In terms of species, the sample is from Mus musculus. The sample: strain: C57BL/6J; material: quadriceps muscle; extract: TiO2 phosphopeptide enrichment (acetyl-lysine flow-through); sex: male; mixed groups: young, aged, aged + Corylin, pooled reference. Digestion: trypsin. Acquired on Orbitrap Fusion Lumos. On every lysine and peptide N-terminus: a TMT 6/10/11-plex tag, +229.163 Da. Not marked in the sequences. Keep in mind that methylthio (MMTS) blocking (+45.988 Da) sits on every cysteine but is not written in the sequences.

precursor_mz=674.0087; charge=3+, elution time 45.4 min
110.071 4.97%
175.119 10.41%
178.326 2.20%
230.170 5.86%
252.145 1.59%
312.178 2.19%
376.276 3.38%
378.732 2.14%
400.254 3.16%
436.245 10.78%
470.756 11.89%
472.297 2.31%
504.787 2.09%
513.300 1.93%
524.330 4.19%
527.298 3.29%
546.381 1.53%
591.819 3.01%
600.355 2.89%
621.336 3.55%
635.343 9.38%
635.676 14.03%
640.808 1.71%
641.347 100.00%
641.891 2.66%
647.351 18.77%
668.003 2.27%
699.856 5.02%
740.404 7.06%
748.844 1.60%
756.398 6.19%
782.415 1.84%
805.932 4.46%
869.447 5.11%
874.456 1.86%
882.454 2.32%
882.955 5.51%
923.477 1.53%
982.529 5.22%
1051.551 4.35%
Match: EIQRDS[Phospho]LESELVHR
Confidence: 0.99
Precursor error: +2.6 ppm; Share of listed intensity explained: 74%; Cleavages seen: 10 of 13; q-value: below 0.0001; From protein: Transport and Golgi organization protein 1 homolog (Mia3, Q8BI84); Residues: 532-545; Taxon: Mus musculus
Peak annotations:
110.071 4.97% immonium H
175.119 10.41% y1
178.326 2.20% none
230.170 5.86% cleaved tag
252.145 1.59% none
312.178 2.19% y2
376.276 3.38% none
378.732 2.14% b4++
400.254 3.16% none
436.245 10.78% b5++
470.756 11.89% b6-H3PO4++
472.297 2.31% b2
504.787 2.09% none
513.300 1.93% none
524.330 4.19% y4
527.298 3.29% b7-H3PO4++
546.381 1.53% none
591.819 3.01% b8-H3PO4++
600.355 2.89% b3
621.336 3.55% none
635.343 9.38% none
635.676 14.03% none
640.808 1.71% b8++
641.347 100.00% prec-H3PO4+++
641.891 2.66% none
647.351 18.77% none
668.003 2.27% prec-H2O+++
699.856 5.02% b10-H3PO4++
740.404 7.06% y6
748.844 1.60% b10++
756.398 6.19% b11-H3PO4++
782.415 1.84% y13-H3PO4++
805.932 4.46% b12-H3PO4++
869.447 5.11% y7
874.456 1.86% b13-H3PO4++
882.454 2.32% none
882.955 5.51% none
923.477 1.53% none
982.529 5.22% y8
1051.551 4.35% y9-H3PO4